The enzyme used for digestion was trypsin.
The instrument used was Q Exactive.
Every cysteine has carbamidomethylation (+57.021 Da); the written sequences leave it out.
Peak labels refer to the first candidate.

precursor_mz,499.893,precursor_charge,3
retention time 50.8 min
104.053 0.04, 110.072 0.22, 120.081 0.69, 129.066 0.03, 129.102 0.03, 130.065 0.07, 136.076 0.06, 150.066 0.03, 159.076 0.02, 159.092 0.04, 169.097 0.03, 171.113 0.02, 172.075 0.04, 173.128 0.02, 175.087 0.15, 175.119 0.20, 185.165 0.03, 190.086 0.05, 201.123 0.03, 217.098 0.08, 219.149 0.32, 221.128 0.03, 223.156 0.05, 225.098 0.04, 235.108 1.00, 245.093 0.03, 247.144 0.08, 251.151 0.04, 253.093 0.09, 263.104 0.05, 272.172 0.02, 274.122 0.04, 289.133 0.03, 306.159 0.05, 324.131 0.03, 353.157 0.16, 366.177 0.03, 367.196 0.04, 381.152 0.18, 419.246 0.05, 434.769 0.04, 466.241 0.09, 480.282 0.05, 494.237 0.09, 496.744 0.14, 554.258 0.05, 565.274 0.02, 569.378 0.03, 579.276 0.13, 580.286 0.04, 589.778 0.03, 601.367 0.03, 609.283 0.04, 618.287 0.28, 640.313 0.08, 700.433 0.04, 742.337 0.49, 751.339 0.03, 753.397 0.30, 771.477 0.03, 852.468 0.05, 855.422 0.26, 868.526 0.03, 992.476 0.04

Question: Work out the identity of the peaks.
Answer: 175.119 y(1), 306.159 y(2), 419.246 y(3), 579.276 y(4), 742.337 y(5), 855.422 y(6), 992.476 y(7), 496.744 y(7)++, 554.258 y(8)++, 589.778 y(9)++, 618.287 y(10)++, 263.104 b(2), 289.133 y(2)-NH3, 609.283 y(10)-H2O++, 245.093 b(2)-H2O, 235.108 a(2), 129.066 GA internal, 223.156 HI-CO internal, 225.098 DH-CO internal, 251.151 HI internal, 253.093 DH internal, 274.122 CL internal, 324.131 ADH internal, 366.177 DHI internal, 381.152 GADH internal, 104.053 imm(M), 110.072 imm(H), 120.081 imm(F), 136.076 imm(Y)

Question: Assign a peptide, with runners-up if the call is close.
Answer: DFGADHIYCLMR - high
Further peaks fit a co-eluting peptide: FVLCLGYK [z=2] - 247.144 b(2), 367.196 y(3), 480.282 y(4), 640.313 y(5), 753.397 y(6), 852.468 y(7)